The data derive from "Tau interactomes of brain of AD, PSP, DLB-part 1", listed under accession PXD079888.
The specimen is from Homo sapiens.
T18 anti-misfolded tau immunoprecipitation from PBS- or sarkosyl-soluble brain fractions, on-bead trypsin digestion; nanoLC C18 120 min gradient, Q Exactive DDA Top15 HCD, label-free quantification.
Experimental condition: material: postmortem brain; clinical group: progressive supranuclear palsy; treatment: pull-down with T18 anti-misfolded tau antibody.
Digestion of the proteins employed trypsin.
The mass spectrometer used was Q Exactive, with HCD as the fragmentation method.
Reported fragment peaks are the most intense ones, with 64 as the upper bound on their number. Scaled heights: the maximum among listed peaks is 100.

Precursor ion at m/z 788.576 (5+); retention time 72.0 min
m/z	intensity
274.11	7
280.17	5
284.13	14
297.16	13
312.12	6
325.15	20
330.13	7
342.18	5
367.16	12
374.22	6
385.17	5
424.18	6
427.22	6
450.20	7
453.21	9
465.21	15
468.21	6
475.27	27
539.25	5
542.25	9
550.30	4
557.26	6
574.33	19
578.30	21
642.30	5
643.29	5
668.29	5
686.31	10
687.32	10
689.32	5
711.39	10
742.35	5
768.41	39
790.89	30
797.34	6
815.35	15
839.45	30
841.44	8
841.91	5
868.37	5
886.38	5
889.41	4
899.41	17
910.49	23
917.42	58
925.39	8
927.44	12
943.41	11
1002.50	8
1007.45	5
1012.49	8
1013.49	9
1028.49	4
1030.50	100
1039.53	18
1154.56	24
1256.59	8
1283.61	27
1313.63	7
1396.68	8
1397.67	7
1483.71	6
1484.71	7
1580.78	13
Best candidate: [-17.0265]-QAAAQPHTEIPEGTTAEEAGIGDTPSLEDEAAGHVTQAR 99%
PTMs: cyclisation to pyroglutamate on the N-terminus
Elemental formula: C164H256N48O65
Intensity explained: 82%
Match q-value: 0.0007
From protein: Isoform Tau-C of Microtubule-associated protein tau (MAPT, P10636-5)
Taxon: Homo sapiens
Observed mass: 3937.844 Da
Residues whose order the peaks leave open: Q1-A4, P6-H7, T8-E9, P11-E12, T14-A19, G20-I21, G22-T24, Q37-R39
Peak labels: 274.11 [internal GDT], 284.13 [internal PEG], 297.16 [a4], 312.12 [internal AEE-H2O], 325.15 [b4], 330.13 [internal AEE], 342.18 [internal AAAQ], 374.22 [y3], 385.17 [internal PEGT], 427.22 [internal PSLE], 450.20 [b9-H2O²⁺], 453.21 [b5], 465.21 [internal PHTE], 475.27 [y4], 542.25 [internal PSLED], 557.26 [internal PEGTTA], 574.33 [y5], 578.30 [internal PHTEI], 642.30 [y12²⁺], 687.32 [b7], 711.39 [y6], 742.35 [y14²⁺], 768.41 [y7], 790.89 [y15²⁺], 839.45 [y8], 899.41 [b9-H2O], 910.49 [y9], 917.42 [b9], 927.44 [y18²⁺], 1002.50 [a10], 1012.49 [y20²⁺], 1030.50 [b10], 1039.53 [y10], 1154.56 [y11], 1256.59 [b12], 1283.61 [y12], 1313.63 [b13], 1396.68 [y13], 1397.67 [y28-H2O²⁺], 1483.71 [y14], 1484.71 [y14+i], 1580.78 [y15]